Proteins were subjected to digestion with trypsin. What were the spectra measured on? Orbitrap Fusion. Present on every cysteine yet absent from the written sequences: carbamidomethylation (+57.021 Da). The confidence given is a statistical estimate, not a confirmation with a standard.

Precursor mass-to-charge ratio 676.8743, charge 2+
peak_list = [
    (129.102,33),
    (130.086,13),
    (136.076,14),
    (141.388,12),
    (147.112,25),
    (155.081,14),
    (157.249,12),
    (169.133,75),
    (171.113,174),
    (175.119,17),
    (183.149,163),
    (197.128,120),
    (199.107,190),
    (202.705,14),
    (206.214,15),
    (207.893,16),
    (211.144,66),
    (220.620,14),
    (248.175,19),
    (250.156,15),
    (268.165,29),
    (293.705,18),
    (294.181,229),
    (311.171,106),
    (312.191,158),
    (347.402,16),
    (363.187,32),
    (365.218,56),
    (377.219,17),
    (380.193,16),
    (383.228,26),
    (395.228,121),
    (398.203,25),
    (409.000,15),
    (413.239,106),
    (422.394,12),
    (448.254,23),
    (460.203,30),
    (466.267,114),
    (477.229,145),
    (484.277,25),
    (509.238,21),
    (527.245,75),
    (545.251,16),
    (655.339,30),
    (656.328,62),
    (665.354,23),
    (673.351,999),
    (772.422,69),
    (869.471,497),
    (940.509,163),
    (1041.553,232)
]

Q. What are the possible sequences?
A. TPITAPVPVNSEK (confidence 0.99)

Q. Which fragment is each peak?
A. {"y1": 147.112, "y3": 363.187, "y4": 477.229, "y6": 673.351, "y7": 772.422, "y8": 869.471, "y9": 940.509, "y10": 1041.553, "b2": 199.107, "b3": 312.191, "b4": 413.239, "b5": 484.277, "y1-H2O": 129.102, "y1-NH3": 130.086, "y4-NH3": 460.203, "y6-H2O": 655.339, "y6-NH3": 656.328, "b3-H2O": 294.181, "b4-H2O": 395.228, "b5-H2O": 466.267, "a2": 171.113, "internal PV-CO": 169.133, "internal PI-CO": 183.149, "internal PV": 197.128, "internal PI": 211.144, "internal APV": 268.165, "internal PVN": 311.171, "internal APVP": 365.218, "internal PITA": 383.228, "internal PVNS": 398.203, "internal PVNSE": 527.245}

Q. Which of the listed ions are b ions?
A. b2, b3, b4 and b5.